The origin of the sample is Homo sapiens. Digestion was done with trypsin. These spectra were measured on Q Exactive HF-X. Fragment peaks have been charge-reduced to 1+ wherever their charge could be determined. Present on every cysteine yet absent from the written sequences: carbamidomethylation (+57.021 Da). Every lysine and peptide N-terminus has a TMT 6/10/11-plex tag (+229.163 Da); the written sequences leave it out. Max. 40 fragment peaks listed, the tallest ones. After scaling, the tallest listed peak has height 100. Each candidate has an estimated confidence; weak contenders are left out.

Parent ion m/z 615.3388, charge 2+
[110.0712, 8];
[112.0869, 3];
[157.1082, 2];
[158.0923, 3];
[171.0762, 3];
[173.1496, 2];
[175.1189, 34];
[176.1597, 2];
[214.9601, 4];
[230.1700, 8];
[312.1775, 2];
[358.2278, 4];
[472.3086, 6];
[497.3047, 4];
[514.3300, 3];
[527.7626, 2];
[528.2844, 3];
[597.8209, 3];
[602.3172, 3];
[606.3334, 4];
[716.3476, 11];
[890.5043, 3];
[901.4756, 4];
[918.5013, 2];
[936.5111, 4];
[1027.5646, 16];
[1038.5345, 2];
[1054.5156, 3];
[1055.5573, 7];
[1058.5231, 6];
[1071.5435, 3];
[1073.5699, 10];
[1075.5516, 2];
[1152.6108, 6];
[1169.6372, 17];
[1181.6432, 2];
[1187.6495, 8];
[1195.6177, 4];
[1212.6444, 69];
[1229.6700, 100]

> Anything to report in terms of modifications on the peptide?
The answer is no.

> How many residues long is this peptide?
Length: 8 residues.

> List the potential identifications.
QRPYGSHR
Probability correct: 0.95
Lower-ranked matches: none in contention

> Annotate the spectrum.
y1 = 175.1189; y2 = 312.1775; y6 = 716.3476; b1 = 358.2278; b2 = 514.3300; b6 = 918.5013; b7 = 1055.5573; b7²⁺ = 528.2844; y1-H2O = 157.1082; y1-NH3 = 158.0923; b2-NH3 = 497.3047; b6-NH3 = 901.4756; b7-NH3 = 1038.5345; a6 = 890.5043; a7 = 1027.5646; parent-H2O²⁺ = 606.3334; parent = 1229.6700; immonium H = 110.0712; immonium R-NH3 = 112.0869; intact tag = 230.1700

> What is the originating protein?
Desmoplakin (DSP, P15924), residues 1944 to 1951.

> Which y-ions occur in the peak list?
y1, y2 and y6.